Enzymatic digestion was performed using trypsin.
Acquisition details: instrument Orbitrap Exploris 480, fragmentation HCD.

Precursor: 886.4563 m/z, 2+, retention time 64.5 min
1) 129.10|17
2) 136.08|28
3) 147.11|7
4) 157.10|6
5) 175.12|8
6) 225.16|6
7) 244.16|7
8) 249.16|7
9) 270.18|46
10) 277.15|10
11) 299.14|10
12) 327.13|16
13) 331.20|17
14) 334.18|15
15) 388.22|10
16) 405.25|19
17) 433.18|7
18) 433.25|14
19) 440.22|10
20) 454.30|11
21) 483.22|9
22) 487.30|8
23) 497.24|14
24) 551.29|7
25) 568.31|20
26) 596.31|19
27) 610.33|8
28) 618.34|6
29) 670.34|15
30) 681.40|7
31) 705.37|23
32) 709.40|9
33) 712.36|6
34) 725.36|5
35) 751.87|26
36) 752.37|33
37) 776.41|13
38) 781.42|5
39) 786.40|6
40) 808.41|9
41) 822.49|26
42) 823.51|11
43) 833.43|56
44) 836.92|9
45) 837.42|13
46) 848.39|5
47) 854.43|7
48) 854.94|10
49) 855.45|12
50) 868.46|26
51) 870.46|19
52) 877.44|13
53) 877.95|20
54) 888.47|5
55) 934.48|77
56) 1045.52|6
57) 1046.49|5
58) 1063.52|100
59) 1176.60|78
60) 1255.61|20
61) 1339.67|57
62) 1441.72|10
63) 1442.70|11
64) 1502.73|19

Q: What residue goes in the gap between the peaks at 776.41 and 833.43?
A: The spacing of 57.02 matches glycine (G), whose residue mass is 57.02.

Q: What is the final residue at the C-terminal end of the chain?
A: Lysine, i.e. K.

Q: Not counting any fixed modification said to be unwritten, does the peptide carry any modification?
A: The answer is no.

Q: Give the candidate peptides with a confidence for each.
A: VGIYYLETGASMRPSK
Confidence in the match: 99%
Next best: none

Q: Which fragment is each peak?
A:
| m/z | ion |
|---|---|
| 147.11 | y1 |
| 331.20 | y3 |
| 487.30 | y4 |
| 618.34 | y5 |
| 705.37 | y6 |
| 776.41 | y7 |
| 833.43 | y8 |
| 934.48 | y9 |
| 1063.52 | y10 |
| 1176.60 | y11 |
| 1339.67 | y12 |
| 670.34 | y12^2+ |
| 1502.73 | y13 |
| 751.87 | y13^2+ |
| 808.41 | y14^2+ |
| 836.92 | y15^2+ |
| 157.10 | b2 |
| 270.18 | b3 |
| 596.31 | b5 |
| 1441.72 | b13 |
| 1045.52 | y10-18 |
| 1046.49 | y10-17 |
| 712.36 | b13-18^2+ |
| 129.10 | a2 |
| 568.31 | a5 |
| 877.44 | prec-18^2+ |
| 877.95 | prec-17^2+ |
| 249.16 | internal IY-28 |
| 277.15 | internal IY |
| 299.14 | internal YY-28 |
| 327.13 | internal YY |
| 334.18 | internal GIY |
| 440.22 | internal IYY |
| 497.24 | internal GIYY |
| 136.08 | imm(Y) |
| 752.37 | y13^2+ 13C |
| 837.42 | y15^2+ 13C |